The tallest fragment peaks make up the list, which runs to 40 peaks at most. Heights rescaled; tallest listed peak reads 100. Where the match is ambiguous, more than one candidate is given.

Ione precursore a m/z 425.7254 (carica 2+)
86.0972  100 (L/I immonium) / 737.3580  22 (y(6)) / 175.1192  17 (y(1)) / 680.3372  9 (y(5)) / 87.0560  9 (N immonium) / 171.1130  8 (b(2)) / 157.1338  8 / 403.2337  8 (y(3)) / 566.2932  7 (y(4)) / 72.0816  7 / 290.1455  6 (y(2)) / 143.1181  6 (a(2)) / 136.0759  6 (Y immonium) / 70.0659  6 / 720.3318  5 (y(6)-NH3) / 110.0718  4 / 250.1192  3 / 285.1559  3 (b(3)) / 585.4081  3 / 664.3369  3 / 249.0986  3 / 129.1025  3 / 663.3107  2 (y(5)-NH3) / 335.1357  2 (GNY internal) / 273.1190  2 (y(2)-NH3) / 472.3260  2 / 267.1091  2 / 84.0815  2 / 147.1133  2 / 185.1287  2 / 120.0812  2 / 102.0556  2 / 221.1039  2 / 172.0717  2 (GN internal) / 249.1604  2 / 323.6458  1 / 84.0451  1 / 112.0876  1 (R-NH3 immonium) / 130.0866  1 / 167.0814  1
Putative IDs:
  LGNYIDR, 99%
Modifications: none
Elemental formula: C37H59N11O12
Explained intensity: 78%
Bond coverage: 6 of 6
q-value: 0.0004
Order taken from the database: none

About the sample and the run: For digestion, trypsin was used. Fragmentation | HCD.